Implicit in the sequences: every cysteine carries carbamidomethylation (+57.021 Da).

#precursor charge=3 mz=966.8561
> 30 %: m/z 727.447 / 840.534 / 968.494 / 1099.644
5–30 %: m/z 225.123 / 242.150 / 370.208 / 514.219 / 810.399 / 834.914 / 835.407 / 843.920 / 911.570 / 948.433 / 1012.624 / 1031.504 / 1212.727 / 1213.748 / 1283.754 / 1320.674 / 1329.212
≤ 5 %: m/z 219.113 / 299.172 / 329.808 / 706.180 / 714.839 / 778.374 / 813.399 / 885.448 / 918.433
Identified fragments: b2-17 = 225.123, b2 = 242.150, b3 = 299.172, b4 = 370.208, y6 = 727.447, b16-18(2+) = 834.914, b16-17(2+) = 835.407, y7 = 840.534, b16(2+) = 843.920, y8 = 911.570, y9 = 1012.624, y10 = 1099.644, y11 = 1212.727, y12 = 1283.754, y25-17(2+) = 1320.674, y25(2+) = 1329.212
Call: LQGATCNNNKLSLSNAISTALPLTQLR
Estimated confidence: 90%
PTMs: only the fixed ones | Chemical formula: C122H212N38O41S | Monoisotopic mass: 2897.5393 Da | Explained intensity: 77% | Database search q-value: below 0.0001 | Organism: Homo sapiens | Residues whose order the peaks leave open: L1-Q2, T5-N15, P22-R27

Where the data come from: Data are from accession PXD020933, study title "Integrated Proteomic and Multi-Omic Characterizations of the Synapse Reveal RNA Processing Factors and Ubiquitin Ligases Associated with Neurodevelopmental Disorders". The study's record names Homo sapiens and Mus musculus. Experimental condition: strain: hiPSC-derived induced neurons; material: induced neurons; time: 3 weeks; extract: postsynaptic density fraction. The proteins underwent trypsin digestion. The spectra come from Q Exactive, and fragmentation was by HCD.